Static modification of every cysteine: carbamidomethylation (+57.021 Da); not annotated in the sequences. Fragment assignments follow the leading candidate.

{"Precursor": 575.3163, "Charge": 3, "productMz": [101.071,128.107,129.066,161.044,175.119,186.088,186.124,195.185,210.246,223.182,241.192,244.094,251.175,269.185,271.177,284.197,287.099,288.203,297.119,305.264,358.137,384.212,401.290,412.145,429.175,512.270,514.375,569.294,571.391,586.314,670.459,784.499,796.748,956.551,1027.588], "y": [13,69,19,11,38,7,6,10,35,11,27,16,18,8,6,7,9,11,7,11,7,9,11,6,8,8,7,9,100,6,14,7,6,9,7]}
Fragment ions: 175.119 is y1 | 288.203 is y2 | 401.290 is y3 | 514.375 is y4 | 571.391 is y5 | 670.459 is y6 | 784.499 is y7 | 956.551 is y9 | 1027.588 is y10 | 269.185 is b2 | 384.212 is b3 | 512.270 is b4 | 569.294 is b5 | 271.177 is y2-NH3 | 251.175 is b2-H2O | 128.107 is a1 | 241.192 is a2 | 129.066 is int. AG | 186.088 is int. QG | 244.094 is int. DQ | 284.197 is int. GLL | 287.099 is int. GDN | 358.137 is int. AGDN | 429.175 is int. DQGQ | 101.071 is imm Q
Sequences that fit:
1) [Acetyl]-LLDQGQAGDNVGLLLR	90%
Modified residues: acetylation on the N-terminus
Calculated mass: 1722.9264 Da
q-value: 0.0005
Taxon: Cupriavidus necator
Order not shown by the fragments: L1-L2, G8-D9

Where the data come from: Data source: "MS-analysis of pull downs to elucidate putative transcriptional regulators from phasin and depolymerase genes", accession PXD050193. The origin of the sample is Cupriavidus necator H16. Conditions of this sample: strain: Re2058/pCB113 (derived from H16); material: promoter pull-down eluate from crude protein extract; medium: mineral salts medium with canola oil and urea; treatment: promoter DNA pull-down. Protein cleavage by trypsin. The mass spectrometer was Q Exactive HF. The software merged each recognised isotope cluster into one peak at charge 1.